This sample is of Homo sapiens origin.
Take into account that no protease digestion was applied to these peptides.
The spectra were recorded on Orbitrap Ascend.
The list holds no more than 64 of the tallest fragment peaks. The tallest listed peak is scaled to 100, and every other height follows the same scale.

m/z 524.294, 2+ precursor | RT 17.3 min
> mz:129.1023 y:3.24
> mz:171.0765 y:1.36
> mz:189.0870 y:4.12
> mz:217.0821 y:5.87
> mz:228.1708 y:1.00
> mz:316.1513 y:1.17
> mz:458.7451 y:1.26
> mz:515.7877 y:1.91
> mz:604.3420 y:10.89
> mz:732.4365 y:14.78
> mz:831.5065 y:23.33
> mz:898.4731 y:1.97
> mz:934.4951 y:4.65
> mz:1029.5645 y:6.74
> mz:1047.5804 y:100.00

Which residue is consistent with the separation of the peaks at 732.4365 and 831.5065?
The separation is 99.0700, consistent with valine (V) at residue mass 99.0684.

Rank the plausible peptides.
SEVKSRQTL 99%

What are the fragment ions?
a2 (189.0870); b2 (217.0821); b3 (316.1513); b8²⁺ (458.7451); y5 (604.3420); y6 (732.4365); y7 (831.5065); b8-H2O (898.4731); precursor (1047.5804)

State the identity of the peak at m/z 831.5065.
m/z 831.5065 is labelled y7, which refers to the last 7 residues (VKSRQTL), charge 1+.

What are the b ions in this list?
b2, b3 and b8.